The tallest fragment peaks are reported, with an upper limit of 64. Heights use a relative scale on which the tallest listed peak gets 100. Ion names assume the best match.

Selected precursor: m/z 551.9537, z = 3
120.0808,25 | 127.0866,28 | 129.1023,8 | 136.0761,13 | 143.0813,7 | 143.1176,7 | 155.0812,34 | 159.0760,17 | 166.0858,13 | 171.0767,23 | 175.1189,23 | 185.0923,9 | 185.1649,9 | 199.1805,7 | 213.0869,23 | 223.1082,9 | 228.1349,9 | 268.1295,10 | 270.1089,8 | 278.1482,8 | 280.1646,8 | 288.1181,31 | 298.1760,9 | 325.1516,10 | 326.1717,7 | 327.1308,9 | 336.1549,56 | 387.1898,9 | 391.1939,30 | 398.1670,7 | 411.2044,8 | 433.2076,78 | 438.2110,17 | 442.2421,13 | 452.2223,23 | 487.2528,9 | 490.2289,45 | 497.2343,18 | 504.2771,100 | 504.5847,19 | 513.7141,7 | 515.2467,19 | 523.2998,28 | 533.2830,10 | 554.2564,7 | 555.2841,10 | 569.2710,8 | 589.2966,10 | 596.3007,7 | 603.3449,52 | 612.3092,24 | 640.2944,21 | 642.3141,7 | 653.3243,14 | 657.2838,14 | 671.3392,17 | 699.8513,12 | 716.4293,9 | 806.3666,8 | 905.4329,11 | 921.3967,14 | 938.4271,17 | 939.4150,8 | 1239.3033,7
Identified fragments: 175.12 y1; 391.19 y3; 504.28 y4; 603.34 y5; 716.43 y6; 155.08 b2; 327.13 b4; 640.29 b7; 938.43 b10; 487.25 y4-17; 806.37 b9-18; 921.40 b10-17; 127.09 a2; 270.11 PGD internal
Interpretation: GPGDLEAPSNLVISER
Confidence: 99%
Runners-up: n/a
Mods: none
Molecular formula: C70H116N20O26
Monoisotopic mass: 1652.8370 Da
Share of listed intensity explained: 32%
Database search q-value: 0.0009
Protein's organism: Homo sapiens

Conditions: Sample origin: Homo sapiens. Conditions of this sample: material: dermis (de-epithelialized skin); extract: 4 M guanidine hydrochloride (integral ECM fraction). For digestion, trypsin was used. Measurements were performed with Q Exactive as the instrument.